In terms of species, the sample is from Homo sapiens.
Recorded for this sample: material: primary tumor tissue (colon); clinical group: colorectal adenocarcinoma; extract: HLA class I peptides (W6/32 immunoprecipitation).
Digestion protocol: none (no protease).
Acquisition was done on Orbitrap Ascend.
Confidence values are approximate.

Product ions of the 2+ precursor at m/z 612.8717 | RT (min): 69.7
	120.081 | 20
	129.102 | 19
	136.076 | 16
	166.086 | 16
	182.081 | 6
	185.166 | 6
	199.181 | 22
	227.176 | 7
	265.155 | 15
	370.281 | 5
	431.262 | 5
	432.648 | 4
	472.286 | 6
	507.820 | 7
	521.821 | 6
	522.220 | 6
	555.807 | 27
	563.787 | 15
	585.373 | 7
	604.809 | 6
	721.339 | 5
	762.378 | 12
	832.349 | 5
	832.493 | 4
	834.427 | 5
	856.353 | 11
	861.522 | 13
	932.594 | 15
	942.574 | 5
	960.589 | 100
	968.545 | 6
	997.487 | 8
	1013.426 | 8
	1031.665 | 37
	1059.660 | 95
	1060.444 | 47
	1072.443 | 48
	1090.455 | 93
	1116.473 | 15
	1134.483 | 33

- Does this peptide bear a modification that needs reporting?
  None.

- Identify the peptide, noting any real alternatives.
  KKIKSFEVVF
How sure: 99%
Alternatives: none close

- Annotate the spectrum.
  imm. F = 120.081; y1+ = 166.086; y2+ = 265.155; b3+ = 370.281; b7++ = 431.262; b8-NH3++ = 472.286; b9-NH3++ = 521.821; b7+ = 861.522; a8+ = 932.594; b8-H2O+ = 942.574; b8+ = 960.589; y8+ = 968.545; a9+ = 1031.665; b9+ = 1059.660

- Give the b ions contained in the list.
  b3, b7, b8 and b9.